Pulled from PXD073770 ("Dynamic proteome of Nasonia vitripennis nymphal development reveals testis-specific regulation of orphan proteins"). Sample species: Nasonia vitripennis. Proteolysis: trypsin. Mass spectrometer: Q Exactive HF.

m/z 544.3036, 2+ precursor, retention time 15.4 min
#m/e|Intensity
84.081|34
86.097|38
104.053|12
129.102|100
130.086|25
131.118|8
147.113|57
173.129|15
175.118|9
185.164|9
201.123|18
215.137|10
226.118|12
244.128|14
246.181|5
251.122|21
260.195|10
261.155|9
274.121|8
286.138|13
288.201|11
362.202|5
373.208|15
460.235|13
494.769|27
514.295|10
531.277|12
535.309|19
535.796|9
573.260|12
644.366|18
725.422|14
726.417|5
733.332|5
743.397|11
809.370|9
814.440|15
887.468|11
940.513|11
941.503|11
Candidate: VTDKLASPEK
Posterior probability: 99%
Formula: C47H82N12O17; Intensity explained: 61%; Protein match: Uncharacterized protein (100115223, A0A7M7TC53); Protein positions: 59-68; Organism: Nasonia vitripennis; Observed mass: 1086.593 Da
Explained peaks:
m/z 147.11: y1
m/z 373.21: y3
m/z 460.24: y4
m/z 531.28: y5
m/z 644.37: y6
m/z 494.77: y9++
m/z 201.12: b2
m/z 941.50: b9
m/z 129.10: y1-H2O
m/z 130.09: y1-NH3
m/z 173.13: a2
m/z 535.80: precursor-NH3++
m/z 244.13: internal-DK
m/z 84.08: imm. K-NH3
m/z 86.10: imm. L/I